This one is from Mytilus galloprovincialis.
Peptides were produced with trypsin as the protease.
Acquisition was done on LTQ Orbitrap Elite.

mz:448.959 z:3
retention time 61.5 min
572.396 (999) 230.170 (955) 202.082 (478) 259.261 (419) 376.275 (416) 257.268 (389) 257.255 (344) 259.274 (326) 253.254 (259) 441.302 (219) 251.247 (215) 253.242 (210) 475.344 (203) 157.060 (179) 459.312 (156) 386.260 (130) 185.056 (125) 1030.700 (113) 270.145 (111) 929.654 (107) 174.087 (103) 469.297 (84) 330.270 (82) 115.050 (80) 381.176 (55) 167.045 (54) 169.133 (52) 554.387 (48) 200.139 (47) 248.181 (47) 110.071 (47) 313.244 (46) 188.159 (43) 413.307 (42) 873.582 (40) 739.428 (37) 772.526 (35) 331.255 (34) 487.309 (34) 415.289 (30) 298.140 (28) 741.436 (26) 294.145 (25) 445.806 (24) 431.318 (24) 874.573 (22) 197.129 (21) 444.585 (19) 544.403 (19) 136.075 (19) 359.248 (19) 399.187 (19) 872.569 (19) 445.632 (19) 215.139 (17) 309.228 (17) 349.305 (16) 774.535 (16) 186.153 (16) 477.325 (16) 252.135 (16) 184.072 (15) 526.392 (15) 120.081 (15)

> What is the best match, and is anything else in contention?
{"SNITK(tmt)PVK(tmt)": "confident, 99%"}

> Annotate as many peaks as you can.
* 174.087 = a2+
* 184.072 = b2-H2O+
* 185.056 = b2-NH3+
* 202.082 = b2+
* 230.170 = tag ion
* 298.140 = b3-NH3+
* 359.248 = y1-NH3+
* 376.275 = y1+
* 399.187 = b4-NH3+
* 475.344 = y2+
* 554.387 = y3-H2O+
* 572.396 = y3+
* 929.654 = y4+
* 1030.700 = y5+